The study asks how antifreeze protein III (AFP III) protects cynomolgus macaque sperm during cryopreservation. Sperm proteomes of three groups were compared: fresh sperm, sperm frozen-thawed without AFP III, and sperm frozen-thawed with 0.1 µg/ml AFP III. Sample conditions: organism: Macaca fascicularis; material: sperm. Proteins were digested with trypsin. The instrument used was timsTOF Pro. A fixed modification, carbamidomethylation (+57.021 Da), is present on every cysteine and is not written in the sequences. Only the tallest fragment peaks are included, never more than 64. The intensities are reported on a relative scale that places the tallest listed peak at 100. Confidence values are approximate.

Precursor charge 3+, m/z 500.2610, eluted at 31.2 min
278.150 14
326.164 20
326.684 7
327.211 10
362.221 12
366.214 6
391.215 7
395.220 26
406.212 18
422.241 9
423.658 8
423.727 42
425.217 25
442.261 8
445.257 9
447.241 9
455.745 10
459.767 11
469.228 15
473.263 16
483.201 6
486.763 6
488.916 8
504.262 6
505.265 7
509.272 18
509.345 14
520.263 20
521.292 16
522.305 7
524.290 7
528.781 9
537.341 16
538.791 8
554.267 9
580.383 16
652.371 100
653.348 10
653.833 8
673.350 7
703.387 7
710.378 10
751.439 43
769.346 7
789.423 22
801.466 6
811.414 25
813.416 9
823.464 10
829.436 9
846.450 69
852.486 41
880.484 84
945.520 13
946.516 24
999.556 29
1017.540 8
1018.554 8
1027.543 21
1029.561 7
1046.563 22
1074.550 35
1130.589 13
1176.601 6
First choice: GHGLRPLDVEFMK (0.99)
Monoisotopic mass: 1497.7762 Da | Matched intensity: 27% | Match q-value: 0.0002 | Order not shown by the fragments: G1-R5, P6-L7, M12-K13
What each peak is:
278.150 14 y2
326.164 20 none
326.684 7 none
327.211 10 int(GLR)
362.221 12 none
366.214 6 b7^2
391.215 7 none
395.220 26 none
406.212 18 none
422.241 9 none
423.658 8 none
423.727 42 b8^2
425.217 25 y3
442.261 8 none
445.257 9 none
447.241 9 none
455.745 10 none
459.767 11 none
469.228 15 none
473.263 16 b9^2
483.201 6 none
486.763 6 none
488.916 8 none
504.262 6 b5-NH3
505.265 7 none
509.272 18 none
509.345 14 none
520.263 20 none
521.292 16 b5
522.305 7 none
524.290 7 none
528.781 9 b10-H2O^2
537.341 16 none
538.791 8 none
554.267 9 y4
580.383 16 none
652.371 100 none
653.348 10 none
653.833 8 none
673.350 7 none
703.387 7 none
710.378 10 none
751.439 43 none
769.346 7 none
789.423 22 none
801.466 6 none
811.414 25 none
813.416 9 none
823.464 10 none
829.436 9 b8-NH3
846.450 69 b8
852.486 41 none
880.484 84 none
945.520 13 b9
946.516 24 none
999.556 29 none
1017.540 8 none
1018.554 8 none
1027.543 21 none
1029.561 7 none
1046.563 22 a10
1074.550 35 b10
1130.589 13 none
1176.601 6 none